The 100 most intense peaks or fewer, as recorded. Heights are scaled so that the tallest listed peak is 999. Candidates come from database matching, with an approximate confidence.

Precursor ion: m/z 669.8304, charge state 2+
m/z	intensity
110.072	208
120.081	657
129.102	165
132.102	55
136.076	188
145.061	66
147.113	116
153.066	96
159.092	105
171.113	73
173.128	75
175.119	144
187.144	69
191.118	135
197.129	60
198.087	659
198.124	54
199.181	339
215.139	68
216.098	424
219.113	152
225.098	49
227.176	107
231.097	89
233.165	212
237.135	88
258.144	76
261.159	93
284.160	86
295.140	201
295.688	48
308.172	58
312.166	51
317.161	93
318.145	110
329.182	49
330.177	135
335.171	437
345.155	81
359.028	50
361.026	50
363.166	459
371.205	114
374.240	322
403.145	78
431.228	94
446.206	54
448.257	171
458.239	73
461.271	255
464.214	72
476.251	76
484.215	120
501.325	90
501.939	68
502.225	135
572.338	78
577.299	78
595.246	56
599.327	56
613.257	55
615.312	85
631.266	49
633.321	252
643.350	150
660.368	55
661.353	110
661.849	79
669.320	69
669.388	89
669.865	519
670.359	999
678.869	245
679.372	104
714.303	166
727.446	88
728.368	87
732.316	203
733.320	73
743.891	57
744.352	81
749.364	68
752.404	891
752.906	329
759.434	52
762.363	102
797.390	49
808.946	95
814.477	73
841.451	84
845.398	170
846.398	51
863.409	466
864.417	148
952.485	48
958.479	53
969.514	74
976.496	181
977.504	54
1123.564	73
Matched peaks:
imm. F	120.081
y1	132.102
b2	145.061
b3-H2O	198.087
b3	216.098
a4	335.171
b4-H2O	345.155
b4	363.166
y2	374.240
int TEGD	403.145
a5	448.257
b5-H2O	458.239
y3	461.271
b5	476.251
int GDSK[GG]	502.225
b6	577.299
y5-H2O	615.312
y5	633.321
y6-H2O	744.352
y6	762.363
y7-H2O	845.398
y7-H2O isotope	846.398
y7	863.409
y7 isotope	864.417
y8-H2O	958.479
y8	976.496
y8 isotope	977.504
y9	1123.564
Peptide candidates:
- GSAFITEGDSK[GG]L - near certain, 99%
Modifications: a diglycine remnant of ubiquitin on K11
Calculated mass: 1337.6463 Da
Intensity explained: 38%
Cleavages seen: 9 of 11
Protein: Malate dehydrogenase (A0A0F7SUY4)
Organism: Phaffia rhodozyma
Order taken from the database: G1-S2, G8-D9

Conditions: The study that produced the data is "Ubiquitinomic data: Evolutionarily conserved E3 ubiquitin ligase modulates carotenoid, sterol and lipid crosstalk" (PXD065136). The biological material was derived from Phaffia rhodozyma. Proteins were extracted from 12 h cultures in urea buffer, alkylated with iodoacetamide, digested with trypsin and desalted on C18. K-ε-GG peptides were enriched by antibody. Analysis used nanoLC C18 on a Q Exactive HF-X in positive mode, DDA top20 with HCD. Experimental condition: strain: CBS 6938; genotype: wild type; material: cells; time: 12 h culture; extract: K-ε-GG ubiquitin remnant peptide enrichment. The proteins were cleaved with trypsin. Which instrument and fragmentation? Q Exactive HF-X and HCD.